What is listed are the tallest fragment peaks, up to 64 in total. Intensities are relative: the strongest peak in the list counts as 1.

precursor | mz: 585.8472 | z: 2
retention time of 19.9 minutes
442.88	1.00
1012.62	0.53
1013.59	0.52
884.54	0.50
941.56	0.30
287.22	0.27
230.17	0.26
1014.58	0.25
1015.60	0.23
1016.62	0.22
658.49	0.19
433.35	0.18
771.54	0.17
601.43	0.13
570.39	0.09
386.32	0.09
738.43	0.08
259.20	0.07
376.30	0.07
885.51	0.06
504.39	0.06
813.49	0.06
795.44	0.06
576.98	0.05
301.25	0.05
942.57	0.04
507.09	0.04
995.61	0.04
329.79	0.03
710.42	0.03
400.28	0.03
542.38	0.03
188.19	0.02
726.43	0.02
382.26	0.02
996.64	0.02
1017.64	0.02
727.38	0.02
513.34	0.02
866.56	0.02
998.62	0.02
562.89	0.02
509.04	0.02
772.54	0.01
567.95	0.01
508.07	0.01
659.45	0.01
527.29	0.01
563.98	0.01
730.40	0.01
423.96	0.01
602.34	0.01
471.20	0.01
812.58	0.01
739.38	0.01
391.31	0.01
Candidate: [+229.1629]-GP[+15.9949]P[+15.9949]GPAGK[+229.1629]
Match confidence: 90%
Not ruled out: n/a
Mods: a TMT 6/10/11-plex tag on the N-terminus, oxidation on P2, oxidation on P3 and a TMT 6/10/11-plex tag on K8
Formula: C46[13C]8H89N11[15N]2O15
Calculated mass: 1169.6810 Da
Explained intensity: 54%
Measured neutral mass: 1169.680 Da
Order not fixed by the main ion series: none
Fragment ions: 259.20 a1; 287.22 b1; 301.25 y4^2; 329.79 y5^2; 376.30 y1; 382.26 b2-18; 386.32 y6^2; 400.28 b2; 433.35 y2; 442.88 y7^2; 504.39 y3; 542.38 a4; 570.39 b4; 576.98 prec-18^2; 601.43 y4; 602.34 y4+i; 658.49 y5; 659.45 y5+i; 710.42 a6; 738.43 b6; 739.38 b6+i; 771.54 y6; 772.54 y6+i; 795.44 b7; 884.54 y7; 885.51 y7+i

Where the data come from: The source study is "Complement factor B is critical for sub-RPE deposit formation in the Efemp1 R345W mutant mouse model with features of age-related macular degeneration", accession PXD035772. Biological source: Mus musculus. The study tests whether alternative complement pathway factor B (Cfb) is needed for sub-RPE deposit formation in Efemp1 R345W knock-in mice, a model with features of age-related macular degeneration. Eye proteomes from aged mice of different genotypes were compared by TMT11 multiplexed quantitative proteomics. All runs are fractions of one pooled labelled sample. Whole eyes minus lens; reduction, alkylation, ethanol-chloroform precipitation, trypsin digestion, TMT11 labelling, pooled, high-pH reversed-phase fractionation into 12 fractions, SPS-MS3 on Orbitrap Fusion Lumos. Digest: trypsin. Instrument: Orbitrap Fusion Lumos (fragmentation by CID). Fragment tolerance: 0.5 m/z.